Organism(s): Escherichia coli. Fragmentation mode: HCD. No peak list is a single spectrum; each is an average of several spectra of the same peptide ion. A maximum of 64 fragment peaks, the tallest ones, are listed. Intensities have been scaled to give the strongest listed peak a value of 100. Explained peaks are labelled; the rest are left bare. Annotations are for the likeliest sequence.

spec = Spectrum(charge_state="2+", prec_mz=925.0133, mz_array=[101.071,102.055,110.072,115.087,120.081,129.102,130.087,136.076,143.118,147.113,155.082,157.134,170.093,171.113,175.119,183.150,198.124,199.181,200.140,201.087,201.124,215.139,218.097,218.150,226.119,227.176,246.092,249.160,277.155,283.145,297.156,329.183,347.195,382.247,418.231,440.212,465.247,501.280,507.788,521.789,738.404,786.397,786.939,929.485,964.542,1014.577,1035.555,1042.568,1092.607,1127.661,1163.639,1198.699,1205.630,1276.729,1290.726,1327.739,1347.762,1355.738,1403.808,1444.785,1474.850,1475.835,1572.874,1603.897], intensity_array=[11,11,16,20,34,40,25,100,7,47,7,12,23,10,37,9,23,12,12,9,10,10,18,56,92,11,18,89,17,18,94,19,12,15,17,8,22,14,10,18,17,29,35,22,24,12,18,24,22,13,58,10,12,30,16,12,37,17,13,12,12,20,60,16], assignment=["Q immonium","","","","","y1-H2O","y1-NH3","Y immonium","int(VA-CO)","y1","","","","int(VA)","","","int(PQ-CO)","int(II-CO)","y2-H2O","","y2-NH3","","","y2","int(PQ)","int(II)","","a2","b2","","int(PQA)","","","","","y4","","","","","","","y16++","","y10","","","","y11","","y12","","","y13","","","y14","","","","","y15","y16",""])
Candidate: YIPQAIAQGVAAIIAEAK with a sodium ion in place of a proton (+21.982 Da) (unlocalised)
Probability correct: 0.99
Protein match: UDP-N-acetylmuramoyl-L-alanyl-D-glutamate--2,6-diaminopimelate ligase (murE, P22188)